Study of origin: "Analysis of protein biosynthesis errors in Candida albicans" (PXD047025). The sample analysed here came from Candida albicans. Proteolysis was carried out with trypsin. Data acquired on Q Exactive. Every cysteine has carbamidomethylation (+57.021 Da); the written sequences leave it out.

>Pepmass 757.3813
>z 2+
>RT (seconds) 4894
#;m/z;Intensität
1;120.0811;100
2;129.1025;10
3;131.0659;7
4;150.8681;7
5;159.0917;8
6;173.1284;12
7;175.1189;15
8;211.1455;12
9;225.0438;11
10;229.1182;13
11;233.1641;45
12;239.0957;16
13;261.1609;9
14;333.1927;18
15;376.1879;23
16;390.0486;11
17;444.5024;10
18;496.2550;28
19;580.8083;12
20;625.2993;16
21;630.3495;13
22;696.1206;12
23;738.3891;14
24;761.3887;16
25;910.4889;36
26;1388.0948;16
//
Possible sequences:
1. FLDLDTAIEYWK | 0.99
Chemical formula: C73H104N14O21
Precursor mass error: -1.3 ppm
Cleavages seen: 6 of 11
Source protein: Defective in cullin neddylation protein 1 (DCN1, Q5ADL9)
Location: 190-201
Observed mass: 1512.748 Da
Peak labels: 333.1927 y2; 496.2550 y3; 625.2993 y4; 738.3891 y5; 261.1609 b2; 376.1879 b3; 129.1025 y1-H2O; 233.1641 a2; 229.1182 internal LD; 120.0811 Imm-F; 159.0917 Imm-W